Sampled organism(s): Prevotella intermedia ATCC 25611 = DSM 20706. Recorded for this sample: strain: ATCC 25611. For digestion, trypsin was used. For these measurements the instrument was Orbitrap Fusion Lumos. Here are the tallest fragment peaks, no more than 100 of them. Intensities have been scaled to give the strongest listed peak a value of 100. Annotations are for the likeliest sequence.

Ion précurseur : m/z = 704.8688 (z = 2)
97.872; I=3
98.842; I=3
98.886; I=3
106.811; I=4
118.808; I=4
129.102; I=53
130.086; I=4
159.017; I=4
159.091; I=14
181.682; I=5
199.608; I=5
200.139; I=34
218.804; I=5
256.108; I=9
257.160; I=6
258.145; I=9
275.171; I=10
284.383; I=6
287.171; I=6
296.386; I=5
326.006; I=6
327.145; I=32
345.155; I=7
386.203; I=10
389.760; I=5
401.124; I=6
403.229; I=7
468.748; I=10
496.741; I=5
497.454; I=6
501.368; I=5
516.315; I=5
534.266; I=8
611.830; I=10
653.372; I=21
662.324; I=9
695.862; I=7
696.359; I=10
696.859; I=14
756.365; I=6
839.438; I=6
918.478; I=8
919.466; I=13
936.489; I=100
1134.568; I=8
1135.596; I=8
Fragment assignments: 129.10 (y1-H2O); 130.09 (y1-NH3); 159.09 (imm W); 200.14 (internal AK); 256.11 (b2-H2O); 257.16 (y2-H2O); 258.15 (y2-NH3); 275.17 (y2); 287.17 (internal SAK); 327.15 (b3-H2O); 345.16 (b3); 386.20 (y3-NH3); 403.23 (y3); 468.75 (y8(2+)); 516.32 (y4); 534.27 (internal PADHL); 611.83 (y11(2+)); 653.37 (y5); 662.32 (internal PADHLQ); 695.86 (prec-H2O(2+)); 696.36 (prec-NH3(2+)); 696.86 (prec-NH3(2+) M+1); 756.37 (b7); 839.44 (y7); 918.48 (y8-H2O); 919.47 (y8-NH3); 936.49 (y8); 1134.57 (b10)
ID: WSAKPADHLQQK [almost certain]
Modified residues: none
Molecular formula: C63H97N19O18
Mass error: -2.0 ppm
Backbone bonds with an ion: 8 of 11
Source protein: Multifunctional fusion protein (secD, A0A2A6EEF7)
Taxon: Prevotella intermedia
Precursor neutral mass: 1407.723 Da